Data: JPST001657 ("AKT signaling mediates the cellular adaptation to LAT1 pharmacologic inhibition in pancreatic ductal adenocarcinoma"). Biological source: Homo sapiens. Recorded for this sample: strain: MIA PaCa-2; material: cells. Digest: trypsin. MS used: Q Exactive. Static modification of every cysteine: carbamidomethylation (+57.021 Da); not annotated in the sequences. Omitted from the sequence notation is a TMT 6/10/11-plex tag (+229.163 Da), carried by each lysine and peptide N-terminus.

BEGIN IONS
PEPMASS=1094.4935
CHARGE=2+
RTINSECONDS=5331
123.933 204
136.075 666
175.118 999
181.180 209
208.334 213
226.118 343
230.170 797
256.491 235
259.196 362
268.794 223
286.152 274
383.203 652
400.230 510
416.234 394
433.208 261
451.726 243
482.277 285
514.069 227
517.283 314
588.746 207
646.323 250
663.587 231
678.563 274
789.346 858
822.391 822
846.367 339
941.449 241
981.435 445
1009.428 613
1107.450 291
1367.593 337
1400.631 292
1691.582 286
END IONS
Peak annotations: 175.118 [y1] | 400.230 [y3] | 822.391 [y6] | 416.234 [b2] | 789.346 [b5] | 846.367 [b6] | 1009.428 [b7] | 286.152 [y2-NH3] | 383.203 [y3-NH3] | 259.196 [a1] | 517.283 [a3] | 981.435 [a7] | 226.118 [PQ internal] | 136.075 [imm Y] | 230.170 [cleaved tag]
First choice: GEEEDGYIEDCYVPQR
ID confidence: fairly high
Other possibilities: none
Molecular formula: C90[13C]4H139N22[15N]O35S
Intensity explained: 65%
Backbone bonds with an ion: 7 of 15
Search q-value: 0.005
Protein's organism: Homo sapiens
Measured neutral mass: 2186.972 Da